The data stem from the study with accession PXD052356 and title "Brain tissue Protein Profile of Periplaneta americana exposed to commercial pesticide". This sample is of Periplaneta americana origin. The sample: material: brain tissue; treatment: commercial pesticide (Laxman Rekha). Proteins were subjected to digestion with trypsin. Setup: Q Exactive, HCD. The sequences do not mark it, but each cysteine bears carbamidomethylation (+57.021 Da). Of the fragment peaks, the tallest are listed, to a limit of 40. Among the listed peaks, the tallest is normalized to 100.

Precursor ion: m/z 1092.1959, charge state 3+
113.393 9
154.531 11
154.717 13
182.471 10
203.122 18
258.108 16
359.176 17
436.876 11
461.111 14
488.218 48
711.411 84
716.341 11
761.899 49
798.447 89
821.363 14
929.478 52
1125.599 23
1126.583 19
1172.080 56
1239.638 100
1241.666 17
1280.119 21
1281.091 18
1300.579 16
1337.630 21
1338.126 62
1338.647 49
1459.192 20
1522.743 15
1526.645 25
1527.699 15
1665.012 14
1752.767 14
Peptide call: MVQEIDSEPRDPEPEPSVGGPVMSPPATGLR (0.90)
Monoisotopic mass: 3273.5646 Da; Mass error: +0.4 ppm; Matched intensity: 76%; Protein: LIM zinc-binding domain-containing protein (ANN_15074, A0ABQ8SZM6); Protein's organism: Periplaneta americana; Observed mass: 3273.566 Da; Residues whose order the peaks leave open: M1-V2, S7-E8, P9-D11, P12-E13, P14-E15, P16-V18, P21-V22, P25-R31
Labelled peaks: 1239.64 is y13, 798.45 is y8, 711.41 is y7, 1338.13 is y26(2+) 13C, 1172.08 is y23(2+), 929.48 is y9, 761.90 is y16(2+), 488.22 is b4, 1526.65 is b13, 1125.60 is y11, 1280.12 is y25(2+), 1337.63 is y26(2+), 203.12 is a2, 359.18 is b3, 258.11 is int(QE), 1300.58 is b11, 1522.74 is y29(2+), 1752.77 is b15, 716.34 is b6